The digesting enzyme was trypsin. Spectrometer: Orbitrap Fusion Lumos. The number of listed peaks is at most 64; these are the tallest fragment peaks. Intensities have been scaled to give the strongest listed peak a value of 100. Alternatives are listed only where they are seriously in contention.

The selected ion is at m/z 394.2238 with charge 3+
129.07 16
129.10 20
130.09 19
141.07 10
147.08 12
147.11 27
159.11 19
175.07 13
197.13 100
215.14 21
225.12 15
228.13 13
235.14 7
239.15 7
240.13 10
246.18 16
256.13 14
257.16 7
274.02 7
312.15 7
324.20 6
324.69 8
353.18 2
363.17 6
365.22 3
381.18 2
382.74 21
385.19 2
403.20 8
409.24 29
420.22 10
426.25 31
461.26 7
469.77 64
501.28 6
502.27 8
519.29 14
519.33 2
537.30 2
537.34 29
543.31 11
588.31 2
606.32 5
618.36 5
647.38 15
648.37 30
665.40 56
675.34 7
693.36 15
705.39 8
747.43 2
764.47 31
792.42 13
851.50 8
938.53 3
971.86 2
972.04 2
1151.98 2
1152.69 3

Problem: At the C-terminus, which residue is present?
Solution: K = lysine.

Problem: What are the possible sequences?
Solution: ELSSVQKYVK
Assignment confidence: confident

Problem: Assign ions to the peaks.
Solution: y1-H2O (129.10), y1-NH3 (130.09), int(SS-CO) (147.08), y1 (147.11), int(SS) (175.07), a2 (215.14), b2-H2O (225.12), int(VQ) (228.13), y2 (246.18), int(QK) (257.16), b3-H2O (312.15), y5-NH3(2+) (324.69), y6(2+) (382.74), y3 (409.24), int(QKY) (420.22), y7(2+) (426.25), y8(2+) (469.77), int(VQKY) (519.29), y4-H2O (519.33), y4 (537.34), y5-NH3 (648.37), y5 (665.40), y6 (764.47), y7 (851.50), y8 (938.53)